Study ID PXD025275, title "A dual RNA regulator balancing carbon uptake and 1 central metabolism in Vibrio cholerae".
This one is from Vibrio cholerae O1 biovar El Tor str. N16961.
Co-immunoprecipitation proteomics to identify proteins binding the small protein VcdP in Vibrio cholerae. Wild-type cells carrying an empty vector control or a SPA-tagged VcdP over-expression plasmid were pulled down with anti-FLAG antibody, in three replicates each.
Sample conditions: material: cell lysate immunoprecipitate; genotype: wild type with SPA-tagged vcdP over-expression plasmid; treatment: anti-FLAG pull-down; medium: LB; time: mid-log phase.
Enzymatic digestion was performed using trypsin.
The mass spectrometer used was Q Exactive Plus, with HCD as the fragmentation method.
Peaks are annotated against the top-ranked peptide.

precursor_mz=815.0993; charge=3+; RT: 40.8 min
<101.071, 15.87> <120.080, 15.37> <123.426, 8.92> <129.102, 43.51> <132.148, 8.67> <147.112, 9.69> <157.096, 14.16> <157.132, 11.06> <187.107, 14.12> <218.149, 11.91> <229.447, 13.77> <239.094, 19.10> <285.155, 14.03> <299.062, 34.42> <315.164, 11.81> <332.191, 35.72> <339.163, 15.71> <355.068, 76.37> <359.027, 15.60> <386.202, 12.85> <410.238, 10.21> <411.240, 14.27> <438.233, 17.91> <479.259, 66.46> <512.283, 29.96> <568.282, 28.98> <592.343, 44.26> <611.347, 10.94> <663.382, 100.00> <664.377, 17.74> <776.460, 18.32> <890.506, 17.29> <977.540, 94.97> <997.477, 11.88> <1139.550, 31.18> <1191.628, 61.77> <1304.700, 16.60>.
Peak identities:
  147.112 y1 +K
  218.149 y2 +A
  332.191 y3 +N
  479.259 y4 +F
  592.343 y5 +I
  663.382 y6 +A
  776.460 y7 +I
  890.506 y8 +N
  977.540 y9 +S
  1191.628 y11 +DV
  1304.700 y12 +I
  157.096 b2 +GV
  285.155 b3 +Q
  512.283 b6 +GGI
  611.347 b7 +V
  997.477 b10 +EQE
  1139.550 b12 +AA
  315.164 y3-NH3
  129.102 a2
  187.107 int(VS)
  386.202 int(SNIA)
  101.071 imm(Q)
  120.080 imm(F)
Suggested sequence: GVQGGIVEQEAAIDVSNIAIFNAK, very strong, 99%
Chemical formula: C107H175N29O36
Theoretical neutral mass: 2442.2755 Da
Intensity explained: 71%
Backbone bonds with an ion: 16 of 23
Protein match: Large ribosomal subunit protein uL24 (rplX, Q9KNZ5)
Residues: 53-76
Species: Vibrio cholerae
Termini: one end was not made by the enzyme